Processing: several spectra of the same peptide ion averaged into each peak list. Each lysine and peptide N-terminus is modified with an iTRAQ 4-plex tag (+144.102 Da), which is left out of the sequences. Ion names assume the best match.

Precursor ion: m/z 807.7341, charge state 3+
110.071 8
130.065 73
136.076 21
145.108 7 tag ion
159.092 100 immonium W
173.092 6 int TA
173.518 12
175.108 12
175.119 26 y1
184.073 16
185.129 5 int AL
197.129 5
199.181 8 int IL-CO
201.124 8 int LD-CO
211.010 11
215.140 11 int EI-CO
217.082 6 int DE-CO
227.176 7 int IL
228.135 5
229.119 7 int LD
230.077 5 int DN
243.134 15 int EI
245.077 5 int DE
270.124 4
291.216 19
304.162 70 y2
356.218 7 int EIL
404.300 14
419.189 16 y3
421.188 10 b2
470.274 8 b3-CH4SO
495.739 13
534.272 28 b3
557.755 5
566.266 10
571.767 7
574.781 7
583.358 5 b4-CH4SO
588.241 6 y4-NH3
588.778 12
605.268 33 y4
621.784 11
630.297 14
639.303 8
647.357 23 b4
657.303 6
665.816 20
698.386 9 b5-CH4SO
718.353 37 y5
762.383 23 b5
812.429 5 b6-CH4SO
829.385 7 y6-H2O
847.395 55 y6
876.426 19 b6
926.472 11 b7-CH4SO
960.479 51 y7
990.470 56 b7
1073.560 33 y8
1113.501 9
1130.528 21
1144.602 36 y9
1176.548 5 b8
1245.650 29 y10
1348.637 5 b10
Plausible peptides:
1. M[Oxidation]EILDNNWTALLELWDER	99%
Molecular formula: C105[13C]3H165N26[15N]O34S
Calculated mass: 2420.1804 Da
Explained intensity: 70%

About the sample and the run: Organism(s): Plasmodium falciparum. Tandem mass spectra were obtained by HCD.